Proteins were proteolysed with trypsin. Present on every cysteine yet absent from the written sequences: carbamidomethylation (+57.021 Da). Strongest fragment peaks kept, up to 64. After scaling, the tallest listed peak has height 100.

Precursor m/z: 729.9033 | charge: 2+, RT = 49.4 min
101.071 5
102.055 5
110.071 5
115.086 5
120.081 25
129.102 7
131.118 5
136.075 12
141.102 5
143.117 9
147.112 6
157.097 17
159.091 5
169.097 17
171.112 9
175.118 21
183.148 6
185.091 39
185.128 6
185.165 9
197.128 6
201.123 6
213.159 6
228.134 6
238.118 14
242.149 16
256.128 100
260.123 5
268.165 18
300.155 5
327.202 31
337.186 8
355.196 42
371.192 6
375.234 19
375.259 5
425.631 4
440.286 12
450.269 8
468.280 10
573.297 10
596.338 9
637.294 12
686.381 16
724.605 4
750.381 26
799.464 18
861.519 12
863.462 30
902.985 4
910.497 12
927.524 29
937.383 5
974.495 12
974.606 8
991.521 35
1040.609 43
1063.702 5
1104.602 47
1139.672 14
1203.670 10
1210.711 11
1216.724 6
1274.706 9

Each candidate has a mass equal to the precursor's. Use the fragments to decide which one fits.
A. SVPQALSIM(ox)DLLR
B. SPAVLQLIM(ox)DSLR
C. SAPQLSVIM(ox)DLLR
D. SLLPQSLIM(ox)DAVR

B

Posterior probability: 99%
Marked peaks: 101.071 [immonium Q], 141.102 [internal PA-CO], 143.117 [internal AV-CO], 157.097 [a2], 169.097 [internal PA], 171.112 [internal AV], 175.118 [y1], 185.091 [b2], 185.165 [internal VL-CO], 201.123 [internal SL], 213.159 [internal VL], 228.134 [a3], 238.118 [b3-H2O], 242.149 [internal LQ], 256.128 [b3], 268.165 [internal PAV], 327.202 [a4], 337.186 [b4-H2O], 355.196 [b4], 375.234 [y3], 440.286 [a5], 450.269 [b5-H2O], 468.280 [b5], 573.297 [y5-CH4SO], 596.338 [b6], 637.294 [y5], 686.381 [y12^2], 750.381 [y6], 799.464 [y7-CH4SO], 863.462 [y7], 927.524 [y8-CH4SO], 974.495 [y8-NH3], 991.521 [y8], 1040.609 [y9-CH4SO], 1104.602 [y9], 1139.672 [y10-CH4SO], 1203.670 [y10], 1210.711 [y11-CH4SO], 1274.706 [y11]